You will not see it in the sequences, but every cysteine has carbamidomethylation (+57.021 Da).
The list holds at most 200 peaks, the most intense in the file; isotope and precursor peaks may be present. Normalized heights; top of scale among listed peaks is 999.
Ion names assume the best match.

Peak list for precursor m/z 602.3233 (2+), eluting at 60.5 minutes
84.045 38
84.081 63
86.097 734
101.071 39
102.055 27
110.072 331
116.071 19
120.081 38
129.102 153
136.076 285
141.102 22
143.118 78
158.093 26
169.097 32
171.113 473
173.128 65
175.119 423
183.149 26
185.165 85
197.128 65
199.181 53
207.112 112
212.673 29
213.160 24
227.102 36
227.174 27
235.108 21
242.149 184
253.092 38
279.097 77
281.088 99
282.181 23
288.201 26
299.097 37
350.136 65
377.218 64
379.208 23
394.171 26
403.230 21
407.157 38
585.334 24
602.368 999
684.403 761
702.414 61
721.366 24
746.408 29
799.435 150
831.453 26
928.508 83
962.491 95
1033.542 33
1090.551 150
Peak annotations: 86.097 L/I immonium | 136.076 Y immonium | 141.102 int(PA-CO) | 143.118 a2 | 158.093 y1-NH3 | 169.097 int(PA) | 171.113 b2 | 175.119 y1 | 199.181 int(LL-CO) | 207.112 int(AY-CO) | 227.174 int(LL) | 235.108 int(AY) | 242.149 b3 | 279.097 int(YD) | 282.181 int(PAL) | 350.136 int(AYD) | 403.230 y3 | 407.157 int(GAYD) | 684.403 y6 | 799.435 y7 | 962.491 y8 | 1090.551 y10
Putative IDs:
* LGAYDPALLDR | near certain, 99%
Chemical formula: C54H86N14O17; Monoisotopic mass: 1202.6295 Da; Mass error: +2.1 ppm; Bond coverage: 7 of 10; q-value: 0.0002

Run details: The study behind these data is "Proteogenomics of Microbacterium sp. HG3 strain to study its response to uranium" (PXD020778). Sample source (organism): Microbacterium sp. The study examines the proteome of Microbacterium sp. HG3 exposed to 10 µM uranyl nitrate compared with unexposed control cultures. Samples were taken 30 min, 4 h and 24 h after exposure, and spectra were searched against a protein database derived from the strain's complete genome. Sample details: strain: HG3. enzyme=trypsin. These spectra were measured on Q Exactive HF.